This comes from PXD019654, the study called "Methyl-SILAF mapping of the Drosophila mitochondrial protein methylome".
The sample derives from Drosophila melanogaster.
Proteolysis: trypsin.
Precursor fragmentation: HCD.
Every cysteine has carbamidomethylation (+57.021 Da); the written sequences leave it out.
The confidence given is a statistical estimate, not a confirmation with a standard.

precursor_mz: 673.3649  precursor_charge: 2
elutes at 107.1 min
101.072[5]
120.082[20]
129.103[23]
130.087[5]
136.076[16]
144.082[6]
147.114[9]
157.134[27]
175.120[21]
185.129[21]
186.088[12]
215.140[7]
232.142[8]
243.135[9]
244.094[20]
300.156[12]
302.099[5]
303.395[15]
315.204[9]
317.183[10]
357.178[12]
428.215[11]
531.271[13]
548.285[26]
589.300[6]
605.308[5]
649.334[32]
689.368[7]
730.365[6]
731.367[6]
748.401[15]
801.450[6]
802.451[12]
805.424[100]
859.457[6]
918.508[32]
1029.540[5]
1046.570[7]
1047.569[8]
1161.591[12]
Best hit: ALDQLGVTPFER
Chance of being right: 99%
Mods: none | Formula: C60H96N16O19 | Theoretical neutral mass: 1344.7038 Da | Mass error: +8.5 ppm | Bonds covered: 8 of 11 | Source protein: RH47216p (CG10220, A1Z9W2) | Organism: Drosophila melanogaster | Order taken from the database: A1-L2, P9-E11
Peak annotations: 805.424 -> y7 | 649.334 -> y5 | 918.508 -> y8 | 157.134 -> a2 | 548.285 -> y4 | 185.129 -> b2 | 175.120 -> y1 | 120.082 -> imm. F | 244.094 -> internal DQ | 748.401 -> y6 | 1161.591 -> y10 | 357.178 -> internal LDQ | 300.156 -> b3 | 428.215 -> b4 | 1047.569 -> y9 13C | 1046.570 -> y9 | 101.072 -> imm. Q | 1029.540 -> y9-NH3